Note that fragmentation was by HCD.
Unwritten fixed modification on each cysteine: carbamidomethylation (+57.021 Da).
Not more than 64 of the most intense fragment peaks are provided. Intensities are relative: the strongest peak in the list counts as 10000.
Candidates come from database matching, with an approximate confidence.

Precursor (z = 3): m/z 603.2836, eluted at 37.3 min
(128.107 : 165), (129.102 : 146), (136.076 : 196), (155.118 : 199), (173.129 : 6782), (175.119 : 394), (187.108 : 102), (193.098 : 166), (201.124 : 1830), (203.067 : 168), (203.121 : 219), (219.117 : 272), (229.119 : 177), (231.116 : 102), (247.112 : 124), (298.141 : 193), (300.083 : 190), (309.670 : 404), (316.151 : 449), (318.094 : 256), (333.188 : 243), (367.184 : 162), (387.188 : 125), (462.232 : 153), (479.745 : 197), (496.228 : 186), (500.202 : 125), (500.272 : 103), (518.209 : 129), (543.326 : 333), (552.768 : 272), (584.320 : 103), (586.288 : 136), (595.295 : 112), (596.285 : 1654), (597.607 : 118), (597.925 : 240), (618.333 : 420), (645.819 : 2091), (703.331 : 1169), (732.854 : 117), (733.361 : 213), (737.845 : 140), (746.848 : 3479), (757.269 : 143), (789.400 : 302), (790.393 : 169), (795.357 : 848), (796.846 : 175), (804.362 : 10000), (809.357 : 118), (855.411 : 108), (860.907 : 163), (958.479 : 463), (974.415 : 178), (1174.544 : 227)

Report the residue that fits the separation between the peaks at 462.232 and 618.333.
The spacing of 156.101 matches arginine (R), whose residue mass is 156.101.

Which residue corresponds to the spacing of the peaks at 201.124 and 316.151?
The gap amounts to 115.027; the matching residue is aspartate (D) at residue mass 115.027.

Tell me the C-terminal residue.
R = arginine.

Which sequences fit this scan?
1) SLDSDVSLEEDRESAR (confident, 99%)

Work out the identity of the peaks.
804.36 = y14++ | 173.13 = a2 | 746.85 = y13++ | 645.82 = y11++ | 201.12 = b2 | 596.29 = y10++ | 703.33 = y12++ | 795.36 = y14-H2O++ | 316.15 = b3 | 618.33 = y5 | 309.67 = y5++ | 175.12 = y1 | 552.77 = y9++ | 318.09 = internal DSD | 333.19 = y3 | 1174.54 = y10-NH3 | 733.36 = y6 | 298.14 = b3-H2O | 300.08 = internal DSD-H2O | 496.23 = y8++ | 974.42 = y8-NH3 | 229.12 = internal LD | 203.07 = internal DS | 860.91 = y15++ | 367.18 = y6++ | 462.23 = y4 | 737.85 = y13-H2O++ | 518.21 = b5 | 500.20 = b5-H2O | 597.61 = precursor-NH3+++ | 187.11 = internal VS

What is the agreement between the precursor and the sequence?
Compared with the calculated m/z (603.2817), the error amounts to +3.2 ppm.